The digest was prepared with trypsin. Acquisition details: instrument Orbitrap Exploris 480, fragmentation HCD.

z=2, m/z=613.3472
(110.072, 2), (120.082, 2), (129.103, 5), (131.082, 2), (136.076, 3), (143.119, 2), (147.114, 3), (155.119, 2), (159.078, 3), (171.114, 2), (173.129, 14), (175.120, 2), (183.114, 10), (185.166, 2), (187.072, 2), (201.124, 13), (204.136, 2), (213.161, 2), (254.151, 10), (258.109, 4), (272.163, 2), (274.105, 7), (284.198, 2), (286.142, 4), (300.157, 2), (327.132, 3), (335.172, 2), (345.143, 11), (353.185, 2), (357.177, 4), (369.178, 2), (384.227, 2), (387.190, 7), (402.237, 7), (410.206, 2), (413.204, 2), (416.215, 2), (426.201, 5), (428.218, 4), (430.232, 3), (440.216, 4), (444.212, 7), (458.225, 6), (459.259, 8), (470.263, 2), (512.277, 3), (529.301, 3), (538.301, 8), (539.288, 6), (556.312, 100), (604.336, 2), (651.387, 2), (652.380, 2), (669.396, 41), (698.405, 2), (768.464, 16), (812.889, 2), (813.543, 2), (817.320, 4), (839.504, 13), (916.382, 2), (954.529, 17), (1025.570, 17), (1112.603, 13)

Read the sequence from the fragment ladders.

The 2+ precursor ion, m/z 613.3472, has neutral mass 1224.680 Da.

With water plus a proton (19.018) as the starting point, the y ladder from the C-terminus reads:
y1 147.114: +128.096 = K
y2 204.136: +57.022 = G
y4 402.237: +198.101 = a gap consistent with P + T
y5 459.259: +57.022 = G
y6 556.312: +97.053 = P
y7 669.396: +113.084 = L/I
y8 768.464: +99.068 = V
y9 839.504: +71.040 = A
y10 954.529: +115.025 = D
y11 1025.570: +71.041 = A
y12 1112.603: +87.033 = S
MH+ minus the last y ion: 113.08 = L/I

In the b series, reading runs from the N-terminus and begins at a proton (1.007):
b2 201.124: +200.117 = a gap consistent with L/I + S, or T + V
b3 272.163: +71.039 = A
b4 387.190: +115.027 = D
b5 458.225: +71.035 = A

These singly charged ions give only part of the sequence: LSADAVLPG[gap 198.101]GK. Each L may be isoleucine.

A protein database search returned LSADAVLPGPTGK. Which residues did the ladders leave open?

198.101: PT, 198.100 by calculation
The whole peptide comes to 1224.671 Da, against 1224.680 measured.

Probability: 99%
Peak identities:
| m/z | ion |
|---|---|
| 147.114 | y1 +K |
| 204.136 | y2 +G |
| 402.237 | y4 +PT |
| 459.259 | y5 +G |
| 556.312 | y6 +P |
| 669.396 | y7 +L |
| 768.464 | y8 +V |
| 839.504 | y9 +A |
| 954.529 | y10 +D |
| 1025.570 | y11 +A |
| 1112.603 | y12 +S |
| 201.124 | b2 +LS |
| 272.163 | b3 +A |
| 387.190 | b4 +D |
| 458.225 | b5 +A |
| 129.103 | y1-H2O |
| 384.227 | y4-H2O |
| 538.301 | y6-H2O |
| 651.387 | y7-H2O |
| 183.114 | b2-H2O |
| 254.151 | b3-H2O |
| 369.178 | b4-H2O |
| 440.216 | b5-H2O |
| 539.288 | b6-H2O |
| 173.129 | a2 |
| 430.232 | a5 |
| 604.336 | parent-H2O²⁺ |
| 131.082 | int. SA-CO |
| 143.119 | int. AV-CO |
| 159.078 | int. SA |
| 171.114 | int. AV |
| 185.166 | int. VL-CO |
| 187.072 | int. AD |
| 213.161 | int. VL |
| 258.109 | int. ADA |
| 274.105 | int. SAD |
| 284.198 | int. AVL |
| 286.142 | int. DAV |
| 345.143 | int. SADA |
| 353.185 | int. PGPT |
| 357.177 | int. ADAV |
| 410.206 | int. PGPTG |